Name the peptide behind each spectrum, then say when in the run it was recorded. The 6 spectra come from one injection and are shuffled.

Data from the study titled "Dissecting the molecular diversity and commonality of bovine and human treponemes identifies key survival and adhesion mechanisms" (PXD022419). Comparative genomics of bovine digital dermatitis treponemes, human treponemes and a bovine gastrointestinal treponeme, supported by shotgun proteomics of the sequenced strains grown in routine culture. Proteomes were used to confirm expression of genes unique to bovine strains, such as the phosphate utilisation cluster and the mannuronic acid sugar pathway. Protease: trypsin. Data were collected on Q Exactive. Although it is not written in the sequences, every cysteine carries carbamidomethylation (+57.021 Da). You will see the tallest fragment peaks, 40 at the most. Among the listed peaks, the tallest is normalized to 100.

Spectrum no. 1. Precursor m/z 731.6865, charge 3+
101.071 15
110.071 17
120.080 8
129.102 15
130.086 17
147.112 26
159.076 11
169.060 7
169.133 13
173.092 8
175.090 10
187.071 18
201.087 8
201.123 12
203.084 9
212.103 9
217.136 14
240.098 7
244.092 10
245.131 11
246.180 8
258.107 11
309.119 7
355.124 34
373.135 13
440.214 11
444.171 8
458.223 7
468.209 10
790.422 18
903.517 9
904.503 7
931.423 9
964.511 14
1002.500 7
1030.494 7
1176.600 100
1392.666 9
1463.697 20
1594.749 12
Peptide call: EGADILMATDPDADRFASAVK (confidence 99%)
Assigned peaks:
- 147.112: y1
- 246.180: y2
- 964.511: y9
- 1176.600: y11
- 1392.666: y13
- 1463.697: y14
- 1594.749: y15
- 187.071: b2
- 258.107: b3
- 373.135: b4
- 129.102: y1-H2O
- 130.086: y1-NH3
- 169.060: b2-H2O
- 240.098: b3-H2O
- 355.124: b4-H2O
- 468.209: b5-H2O
- 159.076: a2
- 173.092: AT internal
- 175.090: MA-CO internal
- 203.084: MA internal
- 217.136: LM-CO internal
- 244.092: GAD internal
- 245.131: LM internal
- 120.080: Imm-F
Recorded at 59.5 min

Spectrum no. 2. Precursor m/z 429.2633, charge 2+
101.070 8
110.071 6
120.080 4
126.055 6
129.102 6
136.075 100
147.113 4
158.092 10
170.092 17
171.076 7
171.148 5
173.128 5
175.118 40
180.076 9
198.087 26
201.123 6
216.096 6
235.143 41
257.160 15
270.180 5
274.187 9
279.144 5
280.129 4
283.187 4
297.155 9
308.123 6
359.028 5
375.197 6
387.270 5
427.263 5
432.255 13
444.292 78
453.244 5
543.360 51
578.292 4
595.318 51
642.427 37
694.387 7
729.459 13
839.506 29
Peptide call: QSVVGIVR (confidence 99%)
Assigned peaks:
- 175.118: y1
- 274.187: y2
- 387.270: y3
- 444.292: y4
- 543.360: y5
- 642.427: y6
- 729.459: y7
- 216.096: b2
- 158.092: y1-NH3
- 257.160: y2-NH3
- 427.263: y4-NH3
- 198.087: b2-H2O
- 297.155: b3-H2O
- 453.244: b5-H2O
- 101.070: a1
- 270.180: VGI internal
Recorded at 37.0 min

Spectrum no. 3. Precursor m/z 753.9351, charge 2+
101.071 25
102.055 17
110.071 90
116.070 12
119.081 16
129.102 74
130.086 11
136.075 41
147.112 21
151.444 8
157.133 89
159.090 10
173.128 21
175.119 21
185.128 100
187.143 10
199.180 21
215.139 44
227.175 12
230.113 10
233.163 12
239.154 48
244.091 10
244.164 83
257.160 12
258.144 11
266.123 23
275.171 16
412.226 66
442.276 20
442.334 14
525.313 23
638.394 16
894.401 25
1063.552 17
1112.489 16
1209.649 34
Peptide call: ALITQNIDLLHQK (confidence 99%)
Assigned peaks:
- 147.112: y1
- 275.171: y2
- 412.226: y3
- 525.313: y4
- 638.394: y5
- 1209.649: y10
- 185.128: b2
- 129.102: y1-H2O
- 130.086: y1-NH3
- 257.160: y2-H2O
- 258.144: y2-NH3
- 157.133: a2
- 187.143: IT-CO internal
- 199.180: LI-CO internal
- 215.139: IT internal
- 227.175: LI internal
- 230.113: TQ internal
- 266.123: HQ internal
- 101.071: Imm-Q
- 110.071: Imm-H
Recorded at 52.2 min

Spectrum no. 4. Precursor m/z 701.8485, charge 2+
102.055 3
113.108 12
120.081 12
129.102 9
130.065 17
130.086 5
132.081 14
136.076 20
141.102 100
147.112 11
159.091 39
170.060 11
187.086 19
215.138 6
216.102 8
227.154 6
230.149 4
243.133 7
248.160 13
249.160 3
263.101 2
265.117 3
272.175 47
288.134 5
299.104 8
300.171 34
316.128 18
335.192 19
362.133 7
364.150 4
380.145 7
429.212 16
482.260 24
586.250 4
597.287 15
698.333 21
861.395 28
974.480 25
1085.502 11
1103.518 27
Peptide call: IWELYTDFSTK (confidence 99%)
Assigned peaks:
- 147.112: y1
- 248.160: y2
- 335.192: y3
- 482.260: y4
- 597.287: y5
- 698.333: y6
- 861.395: y7
- 974.480: y8
- 1103.518: y9
- 300.171: b2
- 429.212: b3
- 129.102: y1-H2O
- 130.086: y1-NH3
- 230.149: y2-H2O
- 272.175: a2
- 215.138: EL-CO internal
- 243.133: EL internal
- 263.101: DF internal
- 265.117: YT internal
- 288.134: WE-CO internal
- 316.128: WE internal
- 362.133: YTD-H2O internal
- 364.150: TDF internal
- 380.145: YTD internal
- 102.055: Imm-E
- 120.081: Imm-F
- 136.076: Imm-Y
- 159.091: Imm-W
Recorded at 67.4 min

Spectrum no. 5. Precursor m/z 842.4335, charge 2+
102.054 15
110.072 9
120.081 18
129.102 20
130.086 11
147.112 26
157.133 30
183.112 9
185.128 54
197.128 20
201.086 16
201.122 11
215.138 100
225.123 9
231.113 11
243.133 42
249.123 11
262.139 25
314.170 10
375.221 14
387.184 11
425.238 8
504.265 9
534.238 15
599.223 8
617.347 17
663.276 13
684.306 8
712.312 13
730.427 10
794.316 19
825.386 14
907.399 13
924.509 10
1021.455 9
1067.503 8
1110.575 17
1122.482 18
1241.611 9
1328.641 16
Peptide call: EILSMGEGHIIELDK (confidence 99%)
Assigned peaks:
- 147.112: y1
- 262.139: y2
- 375.221: y3
- 504.265: y4
- 617.347: y5
- 730.427: y6
- 924.509: y8
- 1110.575: y10
- 1241.611: y11
- 1328.641: y12
- 243.133: b2
- 1067.503: b10
- 129.102: y1-H2O
- 130.086: y1-NH3
- 225.123: b2-H2O
- 425.238: b4-H2O
- 102.054: a1
- 215.138: a2
- 183.112: LS-H2O internal
- 201.122: LS internal
- 110.072: Imm-H
Recorded at 56.3 min

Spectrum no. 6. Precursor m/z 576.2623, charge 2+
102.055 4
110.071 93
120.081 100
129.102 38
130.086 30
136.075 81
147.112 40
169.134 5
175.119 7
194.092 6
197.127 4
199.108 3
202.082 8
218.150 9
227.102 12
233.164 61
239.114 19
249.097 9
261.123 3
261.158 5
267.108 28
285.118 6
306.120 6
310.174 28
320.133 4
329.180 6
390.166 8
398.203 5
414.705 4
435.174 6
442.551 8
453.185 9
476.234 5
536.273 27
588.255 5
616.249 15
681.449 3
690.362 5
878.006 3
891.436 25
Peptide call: HEWYPEYK (confidence 99%)
Assigned peaks:
- 147.112: y1
- 310.174: y2
- 536.273: y4
- 267.108: b2
- 453.185: b3
- 616.249: b4
- 129.102: y1-H2O
- 130.086: y1-NH3
- 249.097: b2-H2O
- 435.174: b3-H2O
- 239.114: a2
- 588.255: a4
- 199.108: PE-CO internal
- 227.102: PE internal
- 261.123: YP internal
- 390.166: YPE internal
- 102.055: Imm-E
- 110.071: Imm-H
- 136.075: Imm-Y
Recorded at 38.5 min